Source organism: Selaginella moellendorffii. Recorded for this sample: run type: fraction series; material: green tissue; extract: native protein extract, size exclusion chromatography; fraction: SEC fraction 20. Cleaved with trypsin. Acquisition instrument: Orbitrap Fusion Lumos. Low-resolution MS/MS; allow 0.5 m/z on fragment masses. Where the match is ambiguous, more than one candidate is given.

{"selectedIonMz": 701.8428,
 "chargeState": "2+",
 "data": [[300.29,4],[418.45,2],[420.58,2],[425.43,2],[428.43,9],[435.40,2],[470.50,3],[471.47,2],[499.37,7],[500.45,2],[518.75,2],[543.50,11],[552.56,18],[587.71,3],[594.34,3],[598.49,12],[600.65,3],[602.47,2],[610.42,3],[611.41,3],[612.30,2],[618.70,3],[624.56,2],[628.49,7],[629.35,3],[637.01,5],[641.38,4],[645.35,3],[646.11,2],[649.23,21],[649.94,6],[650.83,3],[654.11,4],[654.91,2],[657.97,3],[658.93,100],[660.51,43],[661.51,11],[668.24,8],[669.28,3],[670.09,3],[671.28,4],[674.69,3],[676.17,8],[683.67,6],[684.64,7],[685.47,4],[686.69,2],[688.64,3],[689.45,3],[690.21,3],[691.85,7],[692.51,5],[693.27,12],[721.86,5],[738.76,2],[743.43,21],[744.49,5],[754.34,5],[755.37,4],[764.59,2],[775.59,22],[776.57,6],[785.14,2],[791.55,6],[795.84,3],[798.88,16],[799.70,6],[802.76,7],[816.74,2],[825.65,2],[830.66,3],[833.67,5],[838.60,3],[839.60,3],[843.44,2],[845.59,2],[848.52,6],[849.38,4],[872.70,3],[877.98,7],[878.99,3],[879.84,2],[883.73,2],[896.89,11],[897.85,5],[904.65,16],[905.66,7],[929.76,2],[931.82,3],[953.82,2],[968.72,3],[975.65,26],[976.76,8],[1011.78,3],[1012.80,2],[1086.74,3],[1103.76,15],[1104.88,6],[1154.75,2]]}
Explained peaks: 300.29 -> b2+, 428.43 -> b3+, 435.40 -> y3+, 499.37 -> b4+, 500.45 -> b4+ iso1, 543.50 -> y10-H2O++, 552.56 -> y10++, 610.42 -> b5-H2O+, 628.49 -> b5+, 629.35 -> b5+ iso1, 660.51 -> y6+, 661.51 -> y6+ iso1, 693.27 -> precursor-H2O++, 743.43 -> b6+, 744.49 -> b6+ iso1, 775.59 -> y7+, 776.57 -> y7+ iso1, 904.65 -> y8+, 905.66 -> y8+ iso1, 968.72 -> b9+, 975.65 -> y9+, 976.76 -> y9+ iso1, 1103.76 -> y10+, 1104.88 -> y10+ iso1
Assignment: LWQAEDPGAM[Oxidation]LR
Reliability: near certain
Elemental formula: C61H95N17O19S | Error: -0.0 ppm | Matched intensity: 39% | Observed mass: 1401.671 Da | Order not fixed by the main ion series: L1-W2, P7-A9, M10-R12